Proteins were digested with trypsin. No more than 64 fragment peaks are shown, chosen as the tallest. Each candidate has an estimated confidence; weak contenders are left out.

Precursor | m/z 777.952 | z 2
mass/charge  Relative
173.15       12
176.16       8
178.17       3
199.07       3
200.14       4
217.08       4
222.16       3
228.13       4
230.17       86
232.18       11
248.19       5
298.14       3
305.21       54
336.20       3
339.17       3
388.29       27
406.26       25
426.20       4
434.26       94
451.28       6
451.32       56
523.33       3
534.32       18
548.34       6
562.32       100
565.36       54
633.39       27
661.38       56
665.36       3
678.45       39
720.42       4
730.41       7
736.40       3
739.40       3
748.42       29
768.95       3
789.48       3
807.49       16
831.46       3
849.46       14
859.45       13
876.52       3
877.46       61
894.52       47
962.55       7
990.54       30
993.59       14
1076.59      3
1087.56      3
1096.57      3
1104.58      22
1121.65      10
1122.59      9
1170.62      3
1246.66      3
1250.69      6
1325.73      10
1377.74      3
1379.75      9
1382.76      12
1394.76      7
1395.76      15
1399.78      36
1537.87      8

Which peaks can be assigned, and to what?
451.32 [y1], 565.36 [y2], 678.45 [y3], 807.49 [y4], 894.52 [y5], 993.59 [y6], 1121.65 [y7], 434.26 [b1], 562.32 [b2], 661.38 [b3], 748.42 [b4], 877.46 [b5], 990.54 [b6], 1104.58 [b7], 548.34 [y2-NH3], 789.48 [y4-H2O], 876.52 [y5-H2O], 730.41 [b4-H2O], 859.45 [b5-H2O], 1087.56 [b7-NH3], 406.26 [a1], 534.32 [a2], 633.39 [a3], 720.42 [a4], 849.46 [a5], 962.55 [a6], 1076.59 [a7], 768.95 [parent-H2O++], 199.07 [internal-SE-H2O], 200.14 [internal-QV-CO], 217.08 [internal-SE], 228.13 [internal-QV], 305.21 [intact tag]

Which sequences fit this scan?
  [TMTpro]-EQVSELNK[TMTpro] (prob. 0.99)

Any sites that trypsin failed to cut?
The peptide contains none.

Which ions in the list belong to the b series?
b1, b2, b3, b4, b5, b6 and b7.